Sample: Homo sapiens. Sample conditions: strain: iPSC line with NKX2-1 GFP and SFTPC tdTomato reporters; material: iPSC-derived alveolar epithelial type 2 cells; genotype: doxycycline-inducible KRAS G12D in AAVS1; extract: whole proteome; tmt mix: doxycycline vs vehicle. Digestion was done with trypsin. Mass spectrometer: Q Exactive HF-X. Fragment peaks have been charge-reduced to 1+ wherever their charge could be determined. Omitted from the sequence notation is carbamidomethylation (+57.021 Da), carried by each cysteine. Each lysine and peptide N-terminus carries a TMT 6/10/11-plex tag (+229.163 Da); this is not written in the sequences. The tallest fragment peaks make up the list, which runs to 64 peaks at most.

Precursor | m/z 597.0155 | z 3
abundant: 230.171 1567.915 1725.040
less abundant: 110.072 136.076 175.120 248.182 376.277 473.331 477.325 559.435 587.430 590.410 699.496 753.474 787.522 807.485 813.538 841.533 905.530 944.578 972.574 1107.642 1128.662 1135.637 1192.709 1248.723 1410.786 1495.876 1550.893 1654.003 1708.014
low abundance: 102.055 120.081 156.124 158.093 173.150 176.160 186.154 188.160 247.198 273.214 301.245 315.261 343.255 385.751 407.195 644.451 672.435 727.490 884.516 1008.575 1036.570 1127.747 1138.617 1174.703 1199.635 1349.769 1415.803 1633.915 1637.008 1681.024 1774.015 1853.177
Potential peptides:
  KGM(+15.99)NMYLTK [near certain, 99%]
PTMs: oxidation on M3 | Error: +0.0 ppm | Explained intensity: 37% | Bond coverage: 7 of 8 | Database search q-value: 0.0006 | Measured neutral mass: 1788.025 Da | Residues whose order the peaks leave open: M3-N4
Annotated peaks: intact tag at 230.171, b4-CH4SO+ at 841.533, b6-CH4SO+ at 1135.637, y2+ at 477.325, b5-CH4SO+ at 972.574, y1+ at 376.277, y3+ at 590.410, a1+ at 559.435, y4+ at 753.474, b7-CH4SO+ at 1248.723, Y immonium at 136.076, b4+ at 905.530, b1+ at 587.430, a5+ at 1008.575, b2+ at 644.451, y5+ at 884.516, b5+ at 1036.570, b3-CH4SO+ at 727.490, b8-CH4SO+ at 1349.769, b6+ at 1199.635, y8-CH4SO+ at 1138.617